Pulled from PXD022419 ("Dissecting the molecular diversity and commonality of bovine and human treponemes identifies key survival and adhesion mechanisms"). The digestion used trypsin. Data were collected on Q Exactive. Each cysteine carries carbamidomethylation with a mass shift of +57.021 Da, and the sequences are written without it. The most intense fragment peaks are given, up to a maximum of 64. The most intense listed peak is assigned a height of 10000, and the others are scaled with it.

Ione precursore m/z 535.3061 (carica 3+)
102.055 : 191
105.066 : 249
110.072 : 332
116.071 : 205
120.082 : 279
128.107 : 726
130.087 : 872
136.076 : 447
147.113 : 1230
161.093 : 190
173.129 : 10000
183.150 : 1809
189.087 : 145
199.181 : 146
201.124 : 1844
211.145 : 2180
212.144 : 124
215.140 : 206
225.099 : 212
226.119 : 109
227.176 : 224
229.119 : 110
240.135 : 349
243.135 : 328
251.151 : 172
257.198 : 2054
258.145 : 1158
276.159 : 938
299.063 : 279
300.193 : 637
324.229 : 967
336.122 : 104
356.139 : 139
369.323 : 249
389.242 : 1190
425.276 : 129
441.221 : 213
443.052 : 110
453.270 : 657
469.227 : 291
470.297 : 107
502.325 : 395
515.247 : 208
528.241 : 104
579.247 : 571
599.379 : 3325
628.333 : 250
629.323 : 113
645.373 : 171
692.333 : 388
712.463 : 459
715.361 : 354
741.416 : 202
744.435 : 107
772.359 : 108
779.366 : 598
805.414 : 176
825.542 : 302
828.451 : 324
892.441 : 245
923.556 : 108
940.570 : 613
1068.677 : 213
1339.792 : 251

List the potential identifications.
1. SISTM[+15.9949]KDLLPLLEK, 99%

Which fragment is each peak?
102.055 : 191 [imm E]
105.066 : 249 [?]
110.072 : 332 [?]
116.071 : 205 [?]
120.082 : 279 [?]
128.107 : 726 [?]
130.087 : 872 [y1-NH3]
136.076 : 447 [?]
147.113 : 1230 [y1]
161.093 : 190 [int(ST-CO)]
173.129 : 10000 [a2]
183.150 : 1809 [int(LP-CO)]
189.087 : 145 [int(ST)]
199.181 : 146 [int(LL-CO)]
201.124 : 1844 [b2]
211.145 : 2180 [int(LP)]
212.144 : 124 [?]
215.140 : 206 [int(LE-CO)]
225.099 : 212 [?]
226.119 : 109 [?]
227.176 : 224 [int(LL)]
229.119 : 110 [int(DL)]
240.135 : 349 [?]
243.135 : 328 [int(LE)]
251.151 : 172 [?]
257.198 : 2054 [?]
258.145 : 1158 [y2-H2O]
276.159 : 938 [y2]
299.063 : 279 [?]
300.193 : 637 [y5++]
324.229 : 967 [int(LLP)]
336.122 : 104 [int(STM[+15.9949])]
356.139 : 139 [?]
369.323 : 249 [?]
389.242 : 1190 [y3]
425.276 : 129 [?]
441.221 : 213 [?]
443.052 : 110 [?]
453.270 : 657 [int(PLLE)]
469.227 : 291 [?]
470.297 : 107 [int(KDLL)]
502.325 : 395 [y4]
515.247 : 208 [?]
528.241 : 104 [?]
579.247 : 571 [?]
599.379 : 3325 [y5]
628.333 : 250 [?]
629.323 : 113 [?]
645.373 : 171 [?]
692.333 : 388 [?]
712.463 : 459 [y6]
715.361 : 354 [b7-CH4SO]
741.416 : 202 [?]
744.435 : 107 [?]
772.359 : 108 [?]
779.366 : 598 [b7]
805.414 : 176 [?]
825.542 : 302 [y7]
828.451 : 324 [b8-CH4SO]
892.441 : 245 [b8]
923.556 : 108 [y8-NH3]
940.570 : 613 [y8]
1068.677 : 213 [y9]
1339.792 : 251 [y12-CH4SO]

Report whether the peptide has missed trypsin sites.
Missed sites: 1, after K6.

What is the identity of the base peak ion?
Assignment for m/z 173.129: a2, i.e. the first 2 residues (SI), charge 1+, minus CO.

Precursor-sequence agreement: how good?
m/z calculated: 535.3040. Resulting error: +3.9 ppm.

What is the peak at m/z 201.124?
The ion b2 accounts for m/z 201.124: the first 2 residues (SI), charge 1+.